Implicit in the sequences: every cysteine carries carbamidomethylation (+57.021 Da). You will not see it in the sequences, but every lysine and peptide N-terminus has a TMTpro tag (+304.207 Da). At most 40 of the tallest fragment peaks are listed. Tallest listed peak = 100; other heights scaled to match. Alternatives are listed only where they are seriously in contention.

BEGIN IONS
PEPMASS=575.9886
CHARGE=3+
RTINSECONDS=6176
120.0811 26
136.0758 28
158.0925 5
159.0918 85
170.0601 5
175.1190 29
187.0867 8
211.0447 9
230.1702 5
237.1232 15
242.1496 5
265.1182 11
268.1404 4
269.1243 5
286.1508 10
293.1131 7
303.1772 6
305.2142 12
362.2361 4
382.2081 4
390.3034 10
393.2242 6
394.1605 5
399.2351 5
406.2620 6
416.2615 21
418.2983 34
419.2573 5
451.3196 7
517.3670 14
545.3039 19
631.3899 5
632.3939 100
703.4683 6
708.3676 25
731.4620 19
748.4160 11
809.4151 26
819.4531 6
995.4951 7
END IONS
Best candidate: LVDVWTYELQR, almost certain, 99%
Formula: C74[13C]7H125N17[15N]2O22
Monoisotopic mass: 1724.9422 Da
Error: +1.0 ppm
Explained intensity: 81%
Bonds covered: 10 of 10
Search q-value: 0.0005
Neutral mass: 1724.944 Da
Stretches of unproven order: none
Peak annotations:
m/z 136.0758: Y immonium
m/z 158.0925: y1-NH3
m/z 159.0918: W immonium
m/z 175.1190: y1
m/z 237.1232: internal TY-CO
m/z 242.1496: internal LQ
m/z 265.1182: internal TY
m/z 286.1508: y2-NH3
m/z 293.1131: internal YE
m/z 303.1772: y2
m/z 305.2142: whole tag
m/z 390.3034: a1
m/z 394.1605: internal TYE
m/z 399.2351: y3-NH3
m/z 416.2615: y3
m/z 418.2983: b1
m/z 517.3670: b2
m/z 545.3039: y4
m/z 632.3939: b3
m/z 703.4683: a4
m/z 708.3676: y5
m/z 731.4620: b4
m/z 809.4151: y6
m/z 995.4951: y7

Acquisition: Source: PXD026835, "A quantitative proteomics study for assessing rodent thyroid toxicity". Sample: Rattus norvegicus. Recorded for this sample: strain: Wistar (RjHan:WI), male; material: liver; fraction: 2. Proteins were subjected to digestion with trypsin. These are HCD spectra acquired on Q Exactive HF.